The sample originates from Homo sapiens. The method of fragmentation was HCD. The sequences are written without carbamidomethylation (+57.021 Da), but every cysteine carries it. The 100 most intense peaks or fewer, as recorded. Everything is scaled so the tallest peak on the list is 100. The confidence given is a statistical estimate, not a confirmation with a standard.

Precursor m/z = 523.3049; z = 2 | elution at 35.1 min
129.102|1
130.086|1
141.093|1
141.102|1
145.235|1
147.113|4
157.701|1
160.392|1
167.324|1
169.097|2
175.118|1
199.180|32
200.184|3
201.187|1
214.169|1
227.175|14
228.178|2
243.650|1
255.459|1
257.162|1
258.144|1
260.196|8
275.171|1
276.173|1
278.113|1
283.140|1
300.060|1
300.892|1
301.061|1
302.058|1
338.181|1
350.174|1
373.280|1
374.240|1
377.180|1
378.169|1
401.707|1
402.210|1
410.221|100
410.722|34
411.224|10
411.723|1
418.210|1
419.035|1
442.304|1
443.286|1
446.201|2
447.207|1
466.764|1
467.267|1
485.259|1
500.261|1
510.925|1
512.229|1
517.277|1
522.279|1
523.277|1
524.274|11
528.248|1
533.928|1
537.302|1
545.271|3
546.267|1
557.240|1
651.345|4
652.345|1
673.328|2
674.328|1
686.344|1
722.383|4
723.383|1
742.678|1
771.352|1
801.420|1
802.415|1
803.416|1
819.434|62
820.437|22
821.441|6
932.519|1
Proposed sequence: IIPANYVQK
Reliability: 99%
PTMs: none
Formula: C49H80N12O13
Theoretical neutral mass: 1044.5968 Da
Precursor mass error: -1.5 ppm
Intensity explained: 91%
From protein: Tyrosine-protein kinase CSK (CSK, P41240)
Position in protein: 59-67
Measured neutral mass: 1044.595 Da
Order taken from the database: none
Interpreted peaks:
410.221  y7^2
819.434  y7
410.722  y7^2 iso1
199.180  a2
820.437  y7 iso1
227.175  b2
411.224  y7^2 iso2
821.441  y7 iso2
147.113  y1
651.345  y5
722.383  y6
200.184  a2 iso1
545.271  int(PANYV)
673.328  int(PANYVQ)
169.097  int(PA)
446.201  int(PANY)
228.178  b2 iso1
652.345  y5 iso1
129.102  y1-H2O
401.707  y7-NH3^2
141.102  int(PA-CO)
466.764  y8^2
283.140  int(PAN)
537.302  y4
374.240  y3
275.171  y2
723.383  y6 iso1
130.086  y1-NH3
447.207  int(PANY) iso1
674.328  int(PANYVQ) iso1
932.519  y8
258.144  y2-NH3
802.415  y7-NH3
803.416  y7-NH3 iso1
377.180  int(NYV)
467.267  y8^2 iso1
411.723  y7^2 iso3
276.173  y2 iso1
402.210  y7-NH3^2 iso1
257.162  y2-H2O
278.113  int(NY)
201.187  a2 iso2